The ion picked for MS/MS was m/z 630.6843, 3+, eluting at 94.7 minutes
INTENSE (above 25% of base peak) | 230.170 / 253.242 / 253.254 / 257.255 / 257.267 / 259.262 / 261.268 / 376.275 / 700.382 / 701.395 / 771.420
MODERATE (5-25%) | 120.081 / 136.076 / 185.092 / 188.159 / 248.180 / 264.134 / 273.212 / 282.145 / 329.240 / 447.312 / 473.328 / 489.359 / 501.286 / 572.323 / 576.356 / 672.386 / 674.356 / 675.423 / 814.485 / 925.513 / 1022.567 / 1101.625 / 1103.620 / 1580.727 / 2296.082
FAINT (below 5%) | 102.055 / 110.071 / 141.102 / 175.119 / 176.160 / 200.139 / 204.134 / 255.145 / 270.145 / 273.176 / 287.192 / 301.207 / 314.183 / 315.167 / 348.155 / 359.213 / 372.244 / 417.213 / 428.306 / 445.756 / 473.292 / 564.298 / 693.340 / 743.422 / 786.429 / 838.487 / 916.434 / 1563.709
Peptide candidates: {"[+229.1629]-AAEAGAAPPSYVEAK[+229.1629]": "99%"}
Theoretical neutral mass: 1889.0300 Da
Error: +0.6 ppm
Matched intensity: 35%
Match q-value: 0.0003
Neutral mass: 1889.031 Da
Residues the ladder does not order: G5-A6
Matched peaks: 102.06: imm(E) | 136.08: imm(Y) | 230.17: cleaved tag | 264.13: int. PPS-H2O | 273.21: a1 | 282.15: int. PPS | 301.21: b1 | 348.16: int. PSY | 372.24: b2 | 376.28: y1 | 447.31: y2 | 473.29: a3 | 501.29: b3 | 572.32: b4 | 576.36: y3 | 672.39: a6 | 675.42: y4 | 700.38: b6 | 743.42: a7 | 771.42: b7 | 838.49: y5 | 925.51: y6 | 1022.57: y7

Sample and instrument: Organism of origin: Mytilus galloprovincialis. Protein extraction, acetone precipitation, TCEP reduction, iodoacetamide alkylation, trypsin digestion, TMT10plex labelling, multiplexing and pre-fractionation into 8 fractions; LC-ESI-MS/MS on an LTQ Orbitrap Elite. Conditions of this sample: material: oocytes; multiplexed conditions: seawater control, DMSO 1.5 M, ethylene glycol 1.5 M, each cryoprotectant with flash freezing or monitored slow freezing; fraction: 3. Proteins were cut into peptides with trypsin. MS instrument: LTQ Orbitrap Elite.